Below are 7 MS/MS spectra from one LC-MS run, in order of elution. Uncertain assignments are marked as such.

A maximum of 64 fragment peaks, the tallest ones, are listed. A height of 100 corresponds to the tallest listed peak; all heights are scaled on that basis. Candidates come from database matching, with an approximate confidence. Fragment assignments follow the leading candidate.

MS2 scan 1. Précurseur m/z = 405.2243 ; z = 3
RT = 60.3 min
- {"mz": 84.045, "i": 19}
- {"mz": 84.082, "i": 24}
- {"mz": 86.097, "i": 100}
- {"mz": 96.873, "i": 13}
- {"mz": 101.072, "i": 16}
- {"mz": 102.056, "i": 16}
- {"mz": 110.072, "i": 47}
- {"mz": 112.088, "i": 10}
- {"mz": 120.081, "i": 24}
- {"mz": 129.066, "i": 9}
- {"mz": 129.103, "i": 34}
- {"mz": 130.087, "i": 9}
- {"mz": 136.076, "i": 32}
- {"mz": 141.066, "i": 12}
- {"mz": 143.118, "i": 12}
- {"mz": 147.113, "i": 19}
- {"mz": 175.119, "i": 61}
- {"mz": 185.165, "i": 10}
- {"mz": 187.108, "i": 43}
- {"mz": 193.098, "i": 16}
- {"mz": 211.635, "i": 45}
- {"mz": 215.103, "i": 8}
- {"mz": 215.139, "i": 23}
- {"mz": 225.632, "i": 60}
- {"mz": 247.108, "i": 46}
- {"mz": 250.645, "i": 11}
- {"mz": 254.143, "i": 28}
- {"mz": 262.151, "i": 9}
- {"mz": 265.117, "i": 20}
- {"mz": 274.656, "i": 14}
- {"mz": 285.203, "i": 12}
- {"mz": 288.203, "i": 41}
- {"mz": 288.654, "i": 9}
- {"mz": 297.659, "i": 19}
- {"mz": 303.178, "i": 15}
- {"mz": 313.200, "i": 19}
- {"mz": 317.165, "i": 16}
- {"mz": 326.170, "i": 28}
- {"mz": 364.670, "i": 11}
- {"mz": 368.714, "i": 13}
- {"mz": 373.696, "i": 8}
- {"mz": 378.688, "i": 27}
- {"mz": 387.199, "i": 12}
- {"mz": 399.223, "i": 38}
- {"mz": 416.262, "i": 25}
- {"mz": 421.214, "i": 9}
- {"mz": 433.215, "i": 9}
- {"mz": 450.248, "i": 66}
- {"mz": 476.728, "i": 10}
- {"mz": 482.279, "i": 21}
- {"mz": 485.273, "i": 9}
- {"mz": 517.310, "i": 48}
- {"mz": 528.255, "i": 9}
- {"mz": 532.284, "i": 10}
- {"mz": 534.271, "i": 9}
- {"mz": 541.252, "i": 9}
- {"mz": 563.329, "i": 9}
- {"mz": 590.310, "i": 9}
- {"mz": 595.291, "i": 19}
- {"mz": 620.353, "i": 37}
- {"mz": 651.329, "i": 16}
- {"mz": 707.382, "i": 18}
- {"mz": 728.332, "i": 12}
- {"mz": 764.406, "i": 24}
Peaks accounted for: 175.119 = y1+; 303.178 = y2+; 563.329 = y4+; 620.353 = y5+; 707.382 = y6+; 313.200 = b2+; 225.632 = b3++; 254.143 = b4++; 297.659 = b5++; 651.329 = b6+; 326.170 = b6++; 433.215 = y3-NH3+; 373.696 = y7-H2O++; 288.654 = b5-H2O++; 317.165 = b6-H2O++; 285.203 = a2+; 399.223 = prec-H2O+++; 84.045 = immonium Q-NH3; 86.097 = immonium L/I; 101.072 = immonium Q; 110.072 = immonium H; 112.088 = immonium R-NH3; 120.081 = immonium F
Call: (+57.02)-RVHGSGLFQR, moderate, 65% or none of these, very weak, 35%

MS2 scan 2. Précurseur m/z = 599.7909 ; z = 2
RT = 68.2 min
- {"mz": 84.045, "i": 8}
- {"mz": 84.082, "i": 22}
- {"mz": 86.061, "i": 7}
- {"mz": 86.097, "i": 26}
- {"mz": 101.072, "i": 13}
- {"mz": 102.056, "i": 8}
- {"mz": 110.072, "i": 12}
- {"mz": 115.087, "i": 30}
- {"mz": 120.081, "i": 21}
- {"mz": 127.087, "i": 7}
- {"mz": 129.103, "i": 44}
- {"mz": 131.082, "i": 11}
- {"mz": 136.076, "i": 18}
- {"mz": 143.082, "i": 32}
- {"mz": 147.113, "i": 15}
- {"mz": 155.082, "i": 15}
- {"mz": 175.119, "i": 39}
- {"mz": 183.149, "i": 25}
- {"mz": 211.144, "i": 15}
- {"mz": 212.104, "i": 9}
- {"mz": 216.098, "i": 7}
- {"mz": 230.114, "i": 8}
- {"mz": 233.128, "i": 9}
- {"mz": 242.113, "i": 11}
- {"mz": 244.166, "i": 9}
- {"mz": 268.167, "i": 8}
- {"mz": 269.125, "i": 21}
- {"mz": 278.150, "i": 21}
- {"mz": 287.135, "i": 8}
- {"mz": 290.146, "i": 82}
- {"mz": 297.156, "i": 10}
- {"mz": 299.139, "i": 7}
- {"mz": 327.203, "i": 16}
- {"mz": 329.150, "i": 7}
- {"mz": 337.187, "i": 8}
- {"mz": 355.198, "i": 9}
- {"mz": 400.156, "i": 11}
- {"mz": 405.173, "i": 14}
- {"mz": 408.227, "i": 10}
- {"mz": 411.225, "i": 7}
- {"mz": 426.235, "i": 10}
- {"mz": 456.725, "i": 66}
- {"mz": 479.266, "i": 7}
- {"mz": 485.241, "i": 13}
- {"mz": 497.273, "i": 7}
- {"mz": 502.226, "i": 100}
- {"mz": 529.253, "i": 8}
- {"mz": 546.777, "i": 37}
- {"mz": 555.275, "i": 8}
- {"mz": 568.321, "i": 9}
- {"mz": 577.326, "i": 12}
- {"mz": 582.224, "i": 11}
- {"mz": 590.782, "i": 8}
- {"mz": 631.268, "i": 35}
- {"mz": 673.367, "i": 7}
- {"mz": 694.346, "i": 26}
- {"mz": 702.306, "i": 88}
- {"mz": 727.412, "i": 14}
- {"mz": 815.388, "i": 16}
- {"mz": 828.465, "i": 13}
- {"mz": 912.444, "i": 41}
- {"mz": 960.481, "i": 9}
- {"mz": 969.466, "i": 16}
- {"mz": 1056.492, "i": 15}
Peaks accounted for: 175.119 = y1+; 290.146 = y2+; 405.173 = y3+; 502.226 = y4+; 631.268 = y5+; 702.306 = y6+; 815.388 = y7+; 912.444 = y8+; 456.725 = y8++; 969.466 = y9+; 485.241 = y9++; 1056.492 = y10+; 143.082 = b2+; 230.114 = b3+; 287.135 = b4+; 497.273 = b6+; 212.104 = b3-H2O+; 269.125 = b4-H2O+; 479.266 = b6-H2O+; 115.087 = a2+; 590.782 = prec-H2O++; 127.087 = internal-GP-CO; 155.082 = internal-GP; 183.149 = internal-PI-CO; 211.144 = internal-PI; 216.098 = internal-ASG; 242.113 = internal-SGP; 268.167 = internal-GPI; 355.198 = internal-SGPI; 411.225 = internal-PIAE; 84.045 = immonium E-H2O; 86.097 = immonium L/I; 102.056 = immonium E
Call: AASGPIAEPN(+0.98)DR, very strong, 99%
PTMs: deamidation on N10
Error: +3.9 ppm
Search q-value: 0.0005
Residues the ladder does not order: none

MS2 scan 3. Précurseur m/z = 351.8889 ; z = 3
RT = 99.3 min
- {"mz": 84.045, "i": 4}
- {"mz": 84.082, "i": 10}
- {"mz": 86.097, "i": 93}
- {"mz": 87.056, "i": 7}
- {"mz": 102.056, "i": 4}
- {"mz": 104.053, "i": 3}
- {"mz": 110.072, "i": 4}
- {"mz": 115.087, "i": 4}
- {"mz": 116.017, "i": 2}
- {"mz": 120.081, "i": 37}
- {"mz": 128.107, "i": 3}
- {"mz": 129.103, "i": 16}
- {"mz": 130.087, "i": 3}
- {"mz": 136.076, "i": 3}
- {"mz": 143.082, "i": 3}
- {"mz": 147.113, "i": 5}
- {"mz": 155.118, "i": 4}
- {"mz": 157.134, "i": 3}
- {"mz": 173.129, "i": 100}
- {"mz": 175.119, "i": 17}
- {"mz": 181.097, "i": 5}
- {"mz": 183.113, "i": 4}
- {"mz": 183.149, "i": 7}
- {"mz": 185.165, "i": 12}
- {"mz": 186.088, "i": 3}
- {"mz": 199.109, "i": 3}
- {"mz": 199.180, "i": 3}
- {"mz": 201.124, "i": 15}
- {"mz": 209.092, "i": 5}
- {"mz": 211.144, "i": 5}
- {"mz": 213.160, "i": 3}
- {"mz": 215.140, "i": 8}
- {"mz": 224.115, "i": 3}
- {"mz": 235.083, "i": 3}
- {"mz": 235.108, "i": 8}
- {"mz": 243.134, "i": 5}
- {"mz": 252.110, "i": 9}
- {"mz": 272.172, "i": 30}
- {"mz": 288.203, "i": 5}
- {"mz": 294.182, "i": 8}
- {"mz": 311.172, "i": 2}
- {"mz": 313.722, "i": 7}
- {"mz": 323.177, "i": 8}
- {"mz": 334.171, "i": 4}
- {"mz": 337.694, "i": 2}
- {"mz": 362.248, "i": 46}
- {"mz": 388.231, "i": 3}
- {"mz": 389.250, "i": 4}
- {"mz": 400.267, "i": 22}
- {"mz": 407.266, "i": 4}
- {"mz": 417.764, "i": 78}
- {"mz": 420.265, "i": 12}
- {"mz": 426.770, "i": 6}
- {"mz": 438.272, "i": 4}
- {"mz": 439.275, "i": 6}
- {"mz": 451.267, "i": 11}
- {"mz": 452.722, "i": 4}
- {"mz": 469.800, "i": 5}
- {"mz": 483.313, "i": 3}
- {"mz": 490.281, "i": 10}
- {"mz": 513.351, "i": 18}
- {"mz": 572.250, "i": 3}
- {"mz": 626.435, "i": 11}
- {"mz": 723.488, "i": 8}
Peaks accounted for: 175.119 = y1+; 272.172 = y2+; 400.267 = y3+; 513.351 = y4+; 626.435 = y5+; 313.722 = y5++; 723.488 = y6+; 362.248 = y6++; 426.770 = y7++; 483.313 = y8++; 201.124 = b2+; 417.764 = y7-H2O++; 183.113 = b2-H2O+; 173.129 = a2+; 183.149 = internal-PL-CO; 211.144 = internal-PL; 215.140 = internal-LE-CO; 243.134 = internal-LE; 84.045 = immonium E-H2O; 84.082 = immonium K-NH3; 86.097 = immonium L/I; 102.056 = immonium E
Call: SLEPLLKPR at M+1, very strong, 99%
PTMs: none
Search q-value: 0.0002
Residues the ladder does not order: none

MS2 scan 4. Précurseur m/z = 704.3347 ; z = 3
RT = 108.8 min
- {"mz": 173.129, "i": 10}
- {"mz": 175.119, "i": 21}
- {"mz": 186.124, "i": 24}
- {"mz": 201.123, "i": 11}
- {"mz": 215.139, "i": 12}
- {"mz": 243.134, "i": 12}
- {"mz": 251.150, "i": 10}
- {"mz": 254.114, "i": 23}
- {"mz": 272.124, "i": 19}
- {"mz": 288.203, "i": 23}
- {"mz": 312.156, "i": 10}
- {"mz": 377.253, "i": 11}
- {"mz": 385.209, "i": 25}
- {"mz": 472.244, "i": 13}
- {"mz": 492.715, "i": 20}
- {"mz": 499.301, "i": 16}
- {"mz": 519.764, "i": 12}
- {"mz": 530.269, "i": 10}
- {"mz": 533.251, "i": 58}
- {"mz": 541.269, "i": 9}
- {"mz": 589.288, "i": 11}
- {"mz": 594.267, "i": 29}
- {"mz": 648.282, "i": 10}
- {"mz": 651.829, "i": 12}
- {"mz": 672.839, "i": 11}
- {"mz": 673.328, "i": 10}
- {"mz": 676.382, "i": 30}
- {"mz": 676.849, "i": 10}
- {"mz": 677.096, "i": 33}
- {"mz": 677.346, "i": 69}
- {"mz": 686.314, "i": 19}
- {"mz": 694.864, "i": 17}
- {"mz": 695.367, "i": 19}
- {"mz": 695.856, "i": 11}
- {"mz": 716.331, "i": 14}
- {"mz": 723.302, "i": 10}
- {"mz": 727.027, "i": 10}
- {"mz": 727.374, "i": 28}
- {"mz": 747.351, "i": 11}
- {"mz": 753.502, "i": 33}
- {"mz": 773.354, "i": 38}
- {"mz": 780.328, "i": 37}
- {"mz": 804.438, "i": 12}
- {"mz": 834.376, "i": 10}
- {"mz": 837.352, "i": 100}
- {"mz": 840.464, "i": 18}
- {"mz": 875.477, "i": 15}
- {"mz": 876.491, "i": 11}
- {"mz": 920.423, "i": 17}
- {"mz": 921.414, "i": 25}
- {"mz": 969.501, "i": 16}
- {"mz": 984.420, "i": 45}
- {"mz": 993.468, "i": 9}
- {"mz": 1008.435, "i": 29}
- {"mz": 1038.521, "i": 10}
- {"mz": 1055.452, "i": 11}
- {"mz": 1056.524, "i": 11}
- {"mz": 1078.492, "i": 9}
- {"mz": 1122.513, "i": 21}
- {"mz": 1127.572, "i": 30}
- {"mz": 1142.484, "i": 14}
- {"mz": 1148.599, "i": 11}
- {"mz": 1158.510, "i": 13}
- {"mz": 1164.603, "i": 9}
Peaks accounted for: 175.119 = y1+; 594.267 = y5+; 723.302 = y6+; 780.328 = y7+; 837.352 = y8+; 984.420 = y9+; 492.715 = y9++; 1055.452 = y10+; 1142.484 = y11+; 727.374 = b7+; 840.464 = b8+; 969.501 = b9+; 1056.524 = b10+; 1127.572 = b11+; 530.269 = y5-CH4SO+; 716.331 = y7-CH4SO+; 773.354 = y8-CH4SO+; 920.423 = y9-CH4SO+; 1078.492 = y11-CH4SO+; 1038.521 = b10-H2O+; 519.764 = b10-H2O++
Call: KPSTQANLESAFGGESM(+15.99)ANR, very strong, 99%
PTMs: oxidation on M17
Error: +3.5 ppm
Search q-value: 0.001
Residues the ladder does not order: K1-N7, S16-N19

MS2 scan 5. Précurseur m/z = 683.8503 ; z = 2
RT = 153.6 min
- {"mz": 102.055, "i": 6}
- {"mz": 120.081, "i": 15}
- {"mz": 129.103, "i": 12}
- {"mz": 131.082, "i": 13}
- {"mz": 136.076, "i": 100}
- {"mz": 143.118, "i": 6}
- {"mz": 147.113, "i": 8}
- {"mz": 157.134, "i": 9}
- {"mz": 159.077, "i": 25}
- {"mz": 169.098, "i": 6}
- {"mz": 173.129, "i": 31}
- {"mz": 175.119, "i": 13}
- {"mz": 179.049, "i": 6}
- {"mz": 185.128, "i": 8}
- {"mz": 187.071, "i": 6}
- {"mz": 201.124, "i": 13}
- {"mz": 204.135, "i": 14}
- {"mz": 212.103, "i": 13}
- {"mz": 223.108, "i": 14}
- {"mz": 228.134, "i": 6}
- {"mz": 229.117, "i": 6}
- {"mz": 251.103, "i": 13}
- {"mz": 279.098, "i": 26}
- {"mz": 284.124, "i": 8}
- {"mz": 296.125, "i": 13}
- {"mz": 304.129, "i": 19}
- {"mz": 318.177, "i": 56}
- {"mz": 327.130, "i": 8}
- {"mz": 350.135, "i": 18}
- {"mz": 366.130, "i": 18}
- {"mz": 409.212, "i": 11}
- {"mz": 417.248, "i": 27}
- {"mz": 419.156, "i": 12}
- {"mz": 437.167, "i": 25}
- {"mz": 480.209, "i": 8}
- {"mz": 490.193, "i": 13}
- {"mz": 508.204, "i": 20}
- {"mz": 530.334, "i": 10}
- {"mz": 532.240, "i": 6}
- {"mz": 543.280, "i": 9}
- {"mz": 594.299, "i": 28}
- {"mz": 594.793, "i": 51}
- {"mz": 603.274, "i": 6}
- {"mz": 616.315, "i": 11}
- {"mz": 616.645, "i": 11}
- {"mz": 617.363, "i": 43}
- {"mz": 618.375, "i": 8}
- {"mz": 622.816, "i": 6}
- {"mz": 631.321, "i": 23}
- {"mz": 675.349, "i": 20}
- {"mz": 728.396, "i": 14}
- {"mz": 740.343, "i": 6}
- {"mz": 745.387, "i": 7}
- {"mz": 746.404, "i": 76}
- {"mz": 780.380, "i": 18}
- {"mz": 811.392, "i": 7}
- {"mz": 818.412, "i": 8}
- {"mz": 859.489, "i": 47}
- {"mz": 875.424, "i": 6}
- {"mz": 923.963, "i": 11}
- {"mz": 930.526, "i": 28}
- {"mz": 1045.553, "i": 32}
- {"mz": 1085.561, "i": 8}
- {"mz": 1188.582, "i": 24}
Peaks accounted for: no ion series assigned
Call: unassigned

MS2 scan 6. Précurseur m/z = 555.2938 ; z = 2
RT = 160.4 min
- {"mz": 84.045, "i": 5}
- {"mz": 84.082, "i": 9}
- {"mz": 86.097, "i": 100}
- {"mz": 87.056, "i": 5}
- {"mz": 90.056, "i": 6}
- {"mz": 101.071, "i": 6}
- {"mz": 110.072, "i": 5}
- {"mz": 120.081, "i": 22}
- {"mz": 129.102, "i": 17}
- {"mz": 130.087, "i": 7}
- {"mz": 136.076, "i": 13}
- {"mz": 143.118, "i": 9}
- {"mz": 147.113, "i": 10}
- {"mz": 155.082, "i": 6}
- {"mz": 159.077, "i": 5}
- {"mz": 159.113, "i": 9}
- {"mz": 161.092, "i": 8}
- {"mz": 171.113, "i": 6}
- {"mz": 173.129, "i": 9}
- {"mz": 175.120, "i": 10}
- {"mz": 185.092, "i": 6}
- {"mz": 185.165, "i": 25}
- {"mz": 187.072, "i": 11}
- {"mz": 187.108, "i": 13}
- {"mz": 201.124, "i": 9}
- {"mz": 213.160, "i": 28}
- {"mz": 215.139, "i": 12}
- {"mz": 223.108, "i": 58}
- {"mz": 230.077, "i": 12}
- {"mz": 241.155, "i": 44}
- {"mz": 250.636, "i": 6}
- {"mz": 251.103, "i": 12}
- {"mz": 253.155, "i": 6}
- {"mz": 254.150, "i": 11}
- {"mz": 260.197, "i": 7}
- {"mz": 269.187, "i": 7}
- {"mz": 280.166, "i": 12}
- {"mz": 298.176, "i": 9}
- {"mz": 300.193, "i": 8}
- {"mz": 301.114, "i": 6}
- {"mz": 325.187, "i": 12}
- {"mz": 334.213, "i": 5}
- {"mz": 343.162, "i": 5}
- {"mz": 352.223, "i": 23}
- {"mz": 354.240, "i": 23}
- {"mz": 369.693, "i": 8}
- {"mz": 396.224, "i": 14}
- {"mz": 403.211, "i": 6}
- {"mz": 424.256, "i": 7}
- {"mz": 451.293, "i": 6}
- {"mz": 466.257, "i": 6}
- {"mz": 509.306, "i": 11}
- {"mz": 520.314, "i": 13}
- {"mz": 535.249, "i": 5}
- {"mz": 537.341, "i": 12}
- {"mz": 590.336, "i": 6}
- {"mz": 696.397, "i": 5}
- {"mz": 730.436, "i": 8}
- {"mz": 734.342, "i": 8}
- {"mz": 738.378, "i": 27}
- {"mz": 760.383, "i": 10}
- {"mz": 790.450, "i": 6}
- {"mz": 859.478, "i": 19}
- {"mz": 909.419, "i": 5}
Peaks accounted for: 147.113 = y1+; 260.197 = y2+; 730.436 = y6+; 859.478 = y7+; 251.103 = b2+; 129.102 = y1-H2O+; 130.087 = y1-NH3+; 223.108 = a2+; 84.045 = immonium E-H2O; 84.082 = immonium K-NH3; 86.097 = immonium L/I; 136.076 = immonium Y
Call: SYEDLLEIK, weak, 55% or none of these, weak, 45%

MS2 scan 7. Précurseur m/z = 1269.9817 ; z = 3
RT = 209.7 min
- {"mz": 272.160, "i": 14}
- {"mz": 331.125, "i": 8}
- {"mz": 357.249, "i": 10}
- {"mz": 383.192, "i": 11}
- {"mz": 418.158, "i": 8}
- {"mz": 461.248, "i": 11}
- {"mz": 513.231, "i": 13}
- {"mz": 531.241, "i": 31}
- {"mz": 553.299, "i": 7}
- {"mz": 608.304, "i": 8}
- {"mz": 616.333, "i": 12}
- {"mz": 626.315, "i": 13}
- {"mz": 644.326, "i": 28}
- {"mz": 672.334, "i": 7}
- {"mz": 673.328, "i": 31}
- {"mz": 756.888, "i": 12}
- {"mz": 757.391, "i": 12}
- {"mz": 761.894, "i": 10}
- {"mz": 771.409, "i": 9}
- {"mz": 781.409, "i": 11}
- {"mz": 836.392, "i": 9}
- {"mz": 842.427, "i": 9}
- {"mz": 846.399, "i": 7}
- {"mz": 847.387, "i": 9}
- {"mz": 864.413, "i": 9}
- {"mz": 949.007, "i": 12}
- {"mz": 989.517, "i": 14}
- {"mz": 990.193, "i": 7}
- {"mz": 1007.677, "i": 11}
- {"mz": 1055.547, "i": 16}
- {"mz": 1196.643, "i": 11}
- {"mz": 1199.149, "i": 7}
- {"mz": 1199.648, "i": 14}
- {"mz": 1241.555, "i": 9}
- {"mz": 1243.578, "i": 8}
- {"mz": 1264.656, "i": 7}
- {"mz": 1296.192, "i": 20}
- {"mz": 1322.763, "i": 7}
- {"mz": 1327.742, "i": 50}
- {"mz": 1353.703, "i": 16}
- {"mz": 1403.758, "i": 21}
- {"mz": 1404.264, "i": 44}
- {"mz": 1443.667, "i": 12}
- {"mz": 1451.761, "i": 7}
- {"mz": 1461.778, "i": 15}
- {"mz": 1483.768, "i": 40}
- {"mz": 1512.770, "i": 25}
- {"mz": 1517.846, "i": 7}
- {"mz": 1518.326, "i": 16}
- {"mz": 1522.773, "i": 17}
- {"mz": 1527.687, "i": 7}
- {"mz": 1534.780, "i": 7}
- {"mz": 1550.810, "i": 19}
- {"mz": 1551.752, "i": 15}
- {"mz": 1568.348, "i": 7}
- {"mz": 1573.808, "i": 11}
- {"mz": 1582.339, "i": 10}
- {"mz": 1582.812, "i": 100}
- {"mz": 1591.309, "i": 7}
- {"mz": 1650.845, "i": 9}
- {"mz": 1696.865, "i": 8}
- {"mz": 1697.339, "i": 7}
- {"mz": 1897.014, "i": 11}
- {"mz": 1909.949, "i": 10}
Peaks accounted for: 1522.773 = y13+; 761.894 = y13++; 1650.845 = y14+; 1296.192 = y23++; 1353.703 = y24++; 1483.768 = y26++; 1582.812 = y28++; 1696.865 = y30++; 531.241 = b5+; 644.326 = b6+; 842.427 = b8+; 1451.761 = y26-CH4SO++; 1550.810 = y28-CH4SO++; 1573.808 = y28-H2O++; 513.231 = b5-H2O+; 626.315 = b6-H2O+; 616.333 = a6+; 331.125 = internal-SQD; 418.158 = internal-SSQD
Call: LSSQDIPTPYN(+0.98)GSLENLTIIQPHQIVEAAQQM(+15.99)VR, moderate, 80% or none of these, very weak, 20%

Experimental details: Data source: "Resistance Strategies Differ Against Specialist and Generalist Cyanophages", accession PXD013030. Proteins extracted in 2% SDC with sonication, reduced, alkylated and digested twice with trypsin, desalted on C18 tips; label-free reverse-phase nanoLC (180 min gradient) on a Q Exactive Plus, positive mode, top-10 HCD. The sample: organism: Synechococcus; treatment: cyanophage infection. Proteolytic enzyme: trypsin. The technique used to fragment the peptides was HCD.